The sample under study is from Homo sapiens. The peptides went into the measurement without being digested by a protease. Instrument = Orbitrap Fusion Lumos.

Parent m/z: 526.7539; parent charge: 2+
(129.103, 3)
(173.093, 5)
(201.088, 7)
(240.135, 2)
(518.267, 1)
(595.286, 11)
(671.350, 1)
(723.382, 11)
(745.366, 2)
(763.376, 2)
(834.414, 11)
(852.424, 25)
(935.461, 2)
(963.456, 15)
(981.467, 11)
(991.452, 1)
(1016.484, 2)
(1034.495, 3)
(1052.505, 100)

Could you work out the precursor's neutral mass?
The calculation (m/z − 1.00728) × 2 returns 1051.493 Da.

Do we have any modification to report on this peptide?
No modifications to list.

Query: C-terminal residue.
Alanine [A].

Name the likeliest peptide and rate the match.
AEEKGRYEA
Confidence: 0.99

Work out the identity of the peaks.
595.286,y5
723.382,y6
852.424,y7
981.467,y8
201.088,b2
671.350,b6
834.414,b7
963.456,b8
173.093,a2
935.461,a8
1052.505,prec